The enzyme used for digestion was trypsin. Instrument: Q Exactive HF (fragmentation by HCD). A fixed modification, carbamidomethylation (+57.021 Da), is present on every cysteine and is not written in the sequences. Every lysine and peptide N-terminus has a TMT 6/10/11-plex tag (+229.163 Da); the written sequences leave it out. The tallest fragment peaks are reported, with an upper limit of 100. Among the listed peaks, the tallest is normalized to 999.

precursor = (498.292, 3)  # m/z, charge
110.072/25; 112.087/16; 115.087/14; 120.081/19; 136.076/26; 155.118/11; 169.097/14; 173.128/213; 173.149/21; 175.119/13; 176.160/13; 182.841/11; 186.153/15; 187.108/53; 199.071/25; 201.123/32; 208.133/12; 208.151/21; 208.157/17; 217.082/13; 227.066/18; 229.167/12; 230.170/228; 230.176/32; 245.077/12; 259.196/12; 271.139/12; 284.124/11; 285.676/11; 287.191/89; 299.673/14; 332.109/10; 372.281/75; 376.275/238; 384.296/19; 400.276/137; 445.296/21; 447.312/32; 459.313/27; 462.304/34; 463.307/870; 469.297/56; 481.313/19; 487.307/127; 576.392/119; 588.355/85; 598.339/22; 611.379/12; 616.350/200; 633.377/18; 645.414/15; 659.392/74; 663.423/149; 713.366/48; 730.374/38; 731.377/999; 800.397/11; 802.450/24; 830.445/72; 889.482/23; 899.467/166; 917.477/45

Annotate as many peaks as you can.
376.275,y1 +K
463.307,y2 +S
576.392,y3 +I
663.423,y4 +S
287.191,b1 +G
400.276,b2 +L
487.307,b3 +S
616.350,b4 +E
731.377,b5 +D
830.445,b6 +V
917.477,b7 +S
445.296,y2-H2O
645.414,y4-H2O
469.297,b3-H2O
598.339,b4-H2O
713.366,b5-H2O
899.467,b7-H2O
259.196,a1
372.281,a2
459.313,a3
588.355,a4
802.450,a6
889.482,a7
169.097,internal VS-H2O
173.128,internal LS-CO
187.108,internal VS
199.071,internal SE-H2O
201.123,internal LS
217.082,internal SE
227.066,internal ED-H2O
245.077,internal ED
332.109,internal SED
230.170,intact tag

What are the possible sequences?
1) GLSEDVSISK [0.99]

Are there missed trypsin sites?
None were missed.

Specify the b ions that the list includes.
b1, b2, b3, b4, b5, b6 and b7.

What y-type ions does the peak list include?
y1, y2, y3 and y4.

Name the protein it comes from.
116 kDa U5 small nuclear ribonucleoprotein component (EFTUD2, Q15029), residues 942 to 951.